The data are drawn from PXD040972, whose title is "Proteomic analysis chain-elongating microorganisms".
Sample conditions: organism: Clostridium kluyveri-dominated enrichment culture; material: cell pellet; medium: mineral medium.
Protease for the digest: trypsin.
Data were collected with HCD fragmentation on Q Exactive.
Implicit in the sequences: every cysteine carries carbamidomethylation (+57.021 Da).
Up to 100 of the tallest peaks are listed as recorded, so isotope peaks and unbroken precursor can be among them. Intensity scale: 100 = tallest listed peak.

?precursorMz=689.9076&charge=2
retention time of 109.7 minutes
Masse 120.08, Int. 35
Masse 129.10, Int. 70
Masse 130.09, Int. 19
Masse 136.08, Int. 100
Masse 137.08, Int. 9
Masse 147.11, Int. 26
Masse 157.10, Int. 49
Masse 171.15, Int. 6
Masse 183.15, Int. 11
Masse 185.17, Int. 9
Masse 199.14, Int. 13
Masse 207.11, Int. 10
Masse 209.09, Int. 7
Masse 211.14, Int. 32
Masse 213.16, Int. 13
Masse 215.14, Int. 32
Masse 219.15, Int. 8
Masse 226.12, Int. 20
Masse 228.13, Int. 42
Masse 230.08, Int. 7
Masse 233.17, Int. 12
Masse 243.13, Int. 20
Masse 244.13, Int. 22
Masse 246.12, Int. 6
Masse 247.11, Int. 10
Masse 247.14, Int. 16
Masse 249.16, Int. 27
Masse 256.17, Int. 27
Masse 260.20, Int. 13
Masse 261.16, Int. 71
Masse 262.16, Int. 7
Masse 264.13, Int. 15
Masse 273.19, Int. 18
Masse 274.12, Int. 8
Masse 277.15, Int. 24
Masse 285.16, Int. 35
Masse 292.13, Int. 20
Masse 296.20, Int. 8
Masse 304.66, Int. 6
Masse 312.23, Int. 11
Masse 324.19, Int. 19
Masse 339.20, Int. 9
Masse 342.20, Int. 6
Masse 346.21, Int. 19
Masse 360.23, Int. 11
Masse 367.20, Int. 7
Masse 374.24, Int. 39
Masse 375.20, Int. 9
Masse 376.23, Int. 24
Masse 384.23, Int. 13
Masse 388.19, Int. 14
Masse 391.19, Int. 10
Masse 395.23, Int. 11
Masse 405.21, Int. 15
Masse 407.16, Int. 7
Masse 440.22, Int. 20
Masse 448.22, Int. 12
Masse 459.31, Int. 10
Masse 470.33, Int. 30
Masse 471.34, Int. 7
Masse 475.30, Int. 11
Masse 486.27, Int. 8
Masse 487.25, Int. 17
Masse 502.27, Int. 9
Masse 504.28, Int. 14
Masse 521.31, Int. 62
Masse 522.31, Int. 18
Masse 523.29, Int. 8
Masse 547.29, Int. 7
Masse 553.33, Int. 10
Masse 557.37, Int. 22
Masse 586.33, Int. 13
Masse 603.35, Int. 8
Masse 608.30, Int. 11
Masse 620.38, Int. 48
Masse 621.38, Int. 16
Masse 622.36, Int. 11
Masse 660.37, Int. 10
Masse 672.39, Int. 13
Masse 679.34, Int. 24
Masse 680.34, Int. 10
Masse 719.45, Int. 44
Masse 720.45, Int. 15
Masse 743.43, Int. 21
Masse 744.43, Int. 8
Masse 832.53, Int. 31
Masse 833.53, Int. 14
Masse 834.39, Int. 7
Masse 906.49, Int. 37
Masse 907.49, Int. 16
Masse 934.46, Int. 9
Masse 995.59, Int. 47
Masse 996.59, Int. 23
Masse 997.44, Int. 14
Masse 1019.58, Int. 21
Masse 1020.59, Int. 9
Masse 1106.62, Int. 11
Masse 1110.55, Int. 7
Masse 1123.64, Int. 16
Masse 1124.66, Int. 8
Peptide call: VGVQYIVVFLNK, 99%
Chemical formula: C67H107N15O16 | Calculated monoisotopic mass: 1377.8020 Da | Bonds covered: 10 of 11 | Order not fixed by the main ion series: V1-G2
Labelled peaks: 147.11 is y1; 261.16 is y2; 374.24 is y3; 521.31 is y4; 620.38 is y5; 719.45 is y6; 360.23 is y6^2; 832.53 is y7; 995.59 is y8; 1123.64 is y9; 157.10 is b2; 256.17 is b3; 384.23 is b4; 547.29 is b5; 660.37 is b6; 130.09 is y1-17; 244.13 is y2-17; 504.28 is y4-17; 603.35 is y5-17; 1106.62 is y9-17; 367.20 is b4-17; 129.10 is a2; 171.15 is internal VV-28; 185.17 is internal IV-28; 199.14 is internal VV; 213.16 is internal IV; 219.15 is internal VF-28; 228.13 is internal VQ; 247.14 is internal VF; 249.16 is internal YI-28; 264.13 is internal QY-28; 277.15 is internal YI; 285.16 is internal GVQ; 292.13 is internal QY; 312.23 is internal IVV; 346.21 is internal VVF; 375.20 is internal FLN; 376.23 is internal YIV; 405.21 is internal QYI; 448.22 is internal GVQY; 120.08 is imm(F); 136.08 is imm(Y); 137.08 is imm(Y)+i; 262.16 is y2+i; 522.31 is y4+i; 621.38 is y5+i; 720.45 is y6+i; 833.53 is y7+i; 996.59 is y8+i